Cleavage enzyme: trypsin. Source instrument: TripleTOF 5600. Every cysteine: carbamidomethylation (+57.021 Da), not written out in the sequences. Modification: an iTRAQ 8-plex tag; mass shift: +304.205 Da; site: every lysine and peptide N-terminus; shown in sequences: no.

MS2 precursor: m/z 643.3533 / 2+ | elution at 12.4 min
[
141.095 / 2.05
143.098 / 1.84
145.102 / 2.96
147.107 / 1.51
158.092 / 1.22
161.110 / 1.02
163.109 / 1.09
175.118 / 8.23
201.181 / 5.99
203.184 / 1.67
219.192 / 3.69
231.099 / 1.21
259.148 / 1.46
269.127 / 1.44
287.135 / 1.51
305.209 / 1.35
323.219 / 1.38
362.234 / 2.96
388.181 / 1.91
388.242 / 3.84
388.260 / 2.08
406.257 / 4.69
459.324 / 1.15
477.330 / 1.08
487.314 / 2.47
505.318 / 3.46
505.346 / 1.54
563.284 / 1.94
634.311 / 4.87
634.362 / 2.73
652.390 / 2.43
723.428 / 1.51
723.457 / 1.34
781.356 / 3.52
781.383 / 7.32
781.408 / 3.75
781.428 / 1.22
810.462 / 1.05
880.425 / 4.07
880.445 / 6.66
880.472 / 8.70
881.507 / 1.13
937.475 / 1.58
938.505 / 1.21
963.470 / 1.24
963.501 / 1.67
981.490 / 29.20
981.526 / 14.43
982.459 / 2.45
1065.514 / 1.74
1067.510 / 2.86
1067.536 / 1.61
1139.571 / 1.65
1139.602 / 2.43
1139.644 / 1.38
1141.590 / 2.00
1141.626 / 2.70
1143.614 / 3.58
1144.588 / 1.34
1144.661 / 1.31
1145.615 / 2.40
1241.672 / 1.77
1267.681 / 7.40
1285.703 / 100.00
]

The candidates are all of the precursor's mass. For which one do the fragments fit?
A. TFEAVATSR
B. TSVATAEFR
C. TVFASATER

Result: C, TVFASATER.

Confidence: 0.99
Assignments: y1-17 at 158.09 | y1 at 175.12 | y2-17 at 287.14 | intact tag at 305.21 | y3-17 at 388.18 | b1 at 406.26 | a2 at 477.33 | b2-18 at 487.31 | b2 at 505.32 | y5 at 563.28 | y6 at 634.31 | b3 at 652.39 | b4 at 723.43 | y7 at 781.38 | b5 at 810.46 | y8 at 880.45 | b6 at 881.51 | p at 1285.70